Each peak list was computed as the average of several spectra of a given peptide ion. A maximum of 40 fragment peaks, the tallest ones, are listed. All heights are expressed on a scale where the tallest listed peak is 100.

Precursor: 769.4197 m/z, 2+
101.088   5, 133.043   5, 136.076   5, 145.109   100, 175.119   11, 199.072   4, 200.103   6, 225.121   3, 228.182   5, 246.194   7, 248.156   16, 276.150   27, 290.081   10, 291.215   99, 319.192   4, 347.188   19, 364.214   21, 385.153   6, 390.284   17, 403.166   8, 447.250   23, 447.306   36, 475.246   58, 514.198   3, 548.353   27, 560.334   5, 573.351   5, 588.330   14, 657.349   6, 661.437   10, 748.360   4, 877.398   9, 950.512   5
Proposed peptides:
1) (itraq4)-MAQLC(cam)ELTGVK(itraq4)	0.99
PTMs: an iTRAQ 4-plex tag on the N-terminus, carbamidomethylation on C5 and an iTRAQ 4-plex tag on K11
Formula: C60[13C]6H116N16[15N]2O19S2
Backbone bonds with an ion: 10 of 10
Marked peaks:
101.088   5 (unassigned), 133.043   5 (immonium C(cam)), 136.076   5 (unassigned), 145.109   100 (whole tag), 175.119   11 (unassigned), 199.072   4 (unassigned), 200.103   6 (int. AQ), 225.121   3 (unassigned), 228.182   5 (unassigned), 246.194   7 (unassigned), 248.156   16 (a1+), 276.150   27 (b1+), 290.081   10 (int. C(cam)E), 291.215   99 (y1+), 319.192   4 (a2+), 347.188   19 (b2+), 364.214   21 (unassigned), 385.153   6 (int. LC(cam)E-H2O), 390.284   17 (y2+), 403.166   8 (int. LC(cam)E), 447.250   23 (a3+), 447.306   36 (y3+), 475.246   58 (b3+), 514.198   3 (unassigned), 548.353   27 (y4+), 560.334   5 (a4+), 573.351   5 (unassigned), 588.330   14 (b4+), 657.349   6 (unassigned), 661.437   10 (y5+), 748.360   4 (b5+), 877.398   9 (b6+), 950.512   5 (y7+)

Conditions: Organism of origin: Arabidopsis thaliana. The data were collected using HCD fragmentation.